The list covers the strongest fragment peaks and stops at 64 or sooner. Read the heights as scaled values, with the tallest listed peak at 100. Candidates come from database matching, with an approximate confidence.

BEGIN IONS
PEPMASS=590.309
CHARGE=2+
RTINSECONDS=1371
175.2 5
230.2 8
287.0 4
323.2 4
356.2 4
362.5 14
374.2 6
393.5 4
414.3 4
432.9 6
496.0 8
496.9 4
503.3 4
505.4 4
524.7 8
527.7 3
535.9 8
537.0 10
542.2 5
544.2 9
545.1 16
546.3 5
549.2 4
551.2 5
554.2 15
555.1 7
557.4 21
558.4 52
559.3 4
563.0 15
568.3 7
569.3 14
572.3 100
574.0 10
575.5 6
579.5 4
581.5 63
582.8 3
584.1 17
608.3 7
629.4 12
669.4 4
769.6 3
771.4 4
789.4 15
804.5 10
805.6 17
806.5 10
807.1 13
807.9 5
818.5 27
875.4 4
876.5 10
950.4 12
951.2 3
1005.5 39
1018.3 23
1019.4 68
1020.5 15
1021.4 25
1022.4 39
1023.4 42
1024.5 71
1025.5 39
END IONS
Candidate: (tmtpro)-GPLGC(cam)SER
Probability: 98%
Alternative assignments: nothing close
Modified residues: a TMTpro tag on the N-terminus and carbamidomethylation on C5
Elemental formula: C42[13C]7H83N13[15N]2O16S
Calculated mass: 1178.6038 Da
Bond coverage: 6 of 7
Organism: Homo sapiens
Precursor neutral mass: 1178.603 Da
Order not fixed by the main ion series: P2-L3
Labelled peaks:
ion	m/z
y1	175.2
y4	551.2
y5	608.3
y7	818.5
b1	362.5
b3	572.3
b4	629.4
b5	789.4
b6	876.5
b7	1005.5
y3-NH3	374.2
b3-H2O	554.2
b5-H2O	771.4
a3	544.2
precursor-H2O(2+)	581.5
b3-H2O+i	555.1

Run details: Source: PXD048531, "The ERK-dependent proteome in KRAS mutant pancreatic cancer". organism=Homo sapiens. Sample conditions: material: cultured cells; health: pancreatic ductal adenocarcinoma (KRAS mutant); extract: total peptides (global proteome); multiplexed conditions: SCH772984 1 uM vs vehicle (DMSO), 1 h and 24 h; fraction: 16. Protease for the digest: trypsin. Fragment spectra were generated by CID and measured on Orbitrap Fusion Lumos. Fragment m/z values are accurate only to about 0.5.